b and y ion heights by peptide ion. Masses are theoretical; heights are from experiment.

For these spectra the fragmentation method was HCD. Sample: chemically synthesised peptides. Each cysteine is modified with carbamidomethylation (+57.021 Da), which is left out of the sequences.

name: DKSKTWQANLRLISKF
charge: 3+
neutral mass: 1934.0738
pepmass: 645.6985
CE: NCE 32
m/z (Th),Abundance,label
166.086,999,y1
846.483,793,y14++
821.457,650,b14++
244.129,523,b2
777.941,523,b13++
885.505,460,b15++
738.920,412,y12++
802.967,333,y13++
294.181,317,y2
331.161,254,b3
721.399,254,b12++
381.213,222,y3
459.256,222,b4
688.396,222,y11++
1061.647,222,y9
664.857,174,b11++
595.356,159,y10++
560.304,111,b5
990.609,79,y8
473.243,63,b8++
746.383,63,b6
874.442,63,b7
1189.705,63,y10
531.327,48,y9++
//

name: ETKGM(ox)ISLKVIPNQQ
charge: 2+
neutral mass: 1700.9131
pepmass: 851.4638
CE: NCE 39
m/z (Th),Abundance,label
486.231,999,y4
147.076,380,y1
275.135,340,y2
389.178,200,y3
563.249,150,b5
599.315,150,y5
416.214,130,b4
676.333,70,b6
876.450,70,b8
1004.544,70,b9
1216.697,70,b11
1103.613,60,b10
763.365,50,b7
231.098,40,b2
359.193,40,b3
826.478,30,y7
//

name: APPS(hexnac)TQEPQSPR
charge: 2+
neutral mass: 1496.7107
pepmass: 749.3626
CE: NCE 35
m/z (Th),Abundance,label
584.315,999,y5
169.097,749,b2
1329.628,350,y10
942.464,280,y8
841.416,270,y7
713.358,250,y6
272.172,150,y2
359.204,130,y3
266.150,80,b3
713.844,60,y11++
1232.575,60,y9
487.262,20,y4
//

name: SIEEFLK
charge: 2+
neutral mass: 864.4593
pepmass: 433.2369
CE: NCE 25
m/z (Th),Abundance,label
665.350,999,y5
201.123,210,b2
536.308,100,y4
389.721,50,y6++
260.197,40,y2
407.265,40,y3
147.113,30,y1
778.435,30,y6
//